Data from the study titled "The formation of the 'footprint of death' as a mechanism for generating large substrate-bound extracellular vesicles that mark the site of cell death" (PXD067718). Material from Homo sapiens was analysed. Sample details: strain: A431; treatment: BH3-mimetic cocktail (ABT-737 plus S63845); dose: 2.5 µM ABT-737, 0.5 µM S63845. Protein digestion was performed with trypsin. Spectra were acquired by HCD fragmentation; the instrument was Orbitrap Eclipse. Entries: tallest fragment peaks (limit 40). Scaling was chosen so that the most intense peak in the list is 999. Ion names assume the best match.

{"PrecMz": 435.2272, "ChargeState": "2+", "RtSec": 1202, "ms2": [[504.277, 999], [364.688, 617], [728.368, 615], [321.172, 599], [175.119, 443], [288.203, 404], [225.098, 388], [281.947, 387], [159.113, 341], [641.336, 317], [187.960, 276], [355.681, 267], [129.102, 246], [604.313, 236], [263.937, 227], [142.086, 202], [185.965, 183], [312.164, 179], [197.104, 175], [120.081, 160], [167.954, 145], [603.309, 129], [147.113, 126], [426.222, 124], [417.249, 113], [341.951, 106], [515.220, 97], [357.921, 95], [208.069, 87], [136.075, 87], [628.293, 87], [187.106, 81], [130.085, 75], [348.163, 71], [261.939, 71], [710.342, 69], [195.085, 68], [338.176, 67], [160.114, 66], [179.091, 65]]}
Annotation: 142.086 = b1+, 175.119 = y1+, 197.104 = internal SH-CO, 225.098 = internal SH, 288.203 = y2+, 312.164 = y5-H2O++, 321.172 = y5++, 348.163 = b3-H2O+, 355.681 = y6-H2O++, 364.688 = y6++, 417.249 = y3+, 426.222 = precursor-H2O++, 504.277 = y4+, 641.336 = y5+, 728.368 = y6+
Interpretation: [Acetyl]-VSHSELR [firm, 99%]
Elemental formula: C36H60N12O13
Calculated mass: 868.4403 Da
Intensity explained: 61%
Organism: Homo sapiens
Precursor neutral mass: 868.440 Da